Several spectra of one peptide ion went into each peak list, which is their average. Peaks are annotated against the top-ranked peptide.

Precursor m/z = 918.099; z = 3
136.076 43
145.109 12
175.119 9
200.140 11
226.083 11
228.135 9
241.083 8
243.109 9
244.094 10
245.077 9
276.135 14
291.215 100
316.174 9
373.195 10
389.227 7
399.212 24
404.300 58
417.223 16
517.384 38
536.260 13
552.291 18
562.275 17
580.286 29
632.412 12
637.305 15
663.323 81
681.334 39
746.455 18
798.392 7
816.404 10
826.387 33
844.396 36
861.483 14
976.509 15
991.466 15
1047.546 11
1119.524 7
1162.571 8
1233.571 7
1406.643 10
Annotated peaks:
  291.215 y1
  404.300 y2
  517.384 y3
  632.412 y4
  746.455 y5
  861.483 y6
  976.509 y7
  1047.546 y8
  1162.571 y9
  1406.643 y11
  316.174 b2
  417.223 b3
  580.286 b4
  681.334 b5
  844.396 b6
  991.466 b7
  1119.524 b8
  1233.571 b9
  637.305 y10-H2O²⁺
  399.212 b3-H2O
  562.275 b4-H2O
  663.323 b5-H2O
  826.387 b6-H2O
  389.227 a3
  552.291 a4
  816.404 a6
  200.140 internal NI-CO
  228.135 internal NI
  243.109 internal QN
  245.077 internal DE
  276.135 internal FQ
  136.076 imm Y
  145.109 whole tag
Possible identities:
- [iTRAQ4plex]-GNTYTYFQNIDEDADDNDLLK[iTRAQ4plex] (confidence 0.99)
PTMs: an iTRAQ 4-plex tag on the N-terminus and an iTRAQ 4-plex tag on K21 | Theoretical neutral mass: 2751.2755 Da | Explained intensity: 92% | Cleavages seen: 18 of 20 | Order not fixed by the main ion series: G1-N2, D11-E12

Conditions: The sample is from Plasmodium falciparum. Fragmentation used: HCD.